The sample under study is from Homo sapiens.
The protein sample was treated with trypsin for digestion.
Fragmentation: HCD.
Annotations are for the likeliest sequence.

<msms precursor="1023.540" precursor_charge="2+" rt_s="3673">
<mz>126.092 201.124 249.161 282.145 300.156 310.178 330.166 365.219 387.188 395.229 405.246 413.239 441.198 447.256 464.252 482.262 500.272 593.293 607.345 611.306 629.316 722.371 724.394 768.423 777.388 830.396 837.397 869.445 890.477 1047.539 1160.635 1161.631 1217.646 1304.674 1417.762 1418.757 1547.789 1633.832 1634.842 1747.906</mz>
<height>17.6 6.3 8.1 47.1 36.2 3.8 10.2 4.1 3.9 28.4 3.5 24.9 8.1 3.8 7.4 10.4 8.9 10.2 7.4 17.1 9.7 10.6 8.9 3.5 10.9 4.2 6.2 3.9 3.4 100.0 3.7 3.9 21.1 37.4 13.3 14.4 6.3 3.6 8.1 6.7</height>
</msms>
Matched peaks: 365.219 [y3 +FAK]; 607.345 [y5 +IE]; 722.371 [y6 +D]; 837.397 [y7 +D]; 1047.539 [y9 +PL]; 1217.646 [y11 +GI]; 1304.674 [y12 +S]; 1417.762 [y13 +I]; 1633.832 [y15 +SE]; 300.156 [b2 +[+42.0106]-EK]; 413.239 [b3 +L]; 500.272 [b4 +S]; 629.316 [b5 +E]; 201.124 [y2-NH3]; 282.145 [b2-H2O]; 395.229 [b3-H2O]; 482.262 [b4-H2O]; 611.306 [b5-H2O]; 724.394 [b6-H2O]; 330.166 [int. LSE]; 387.188 [int. EISG]; 441.198 [int. PLDD]; 1418.757 [y13 M+1]
First choice: [+42.0106]-EKLSEISGIPLDDIEFAK, 0.98
Calculated monoisotopic mass: 2045.0569 Da
Explained intensity: 80%
Bond coverage: 11 of 17
Protein's organism: Homo sapiens
Observed mass: 2045.065 Da
Order not shown by the fragments: E1-K2, G8-I9, P10-L11, I14-E15, F16-K18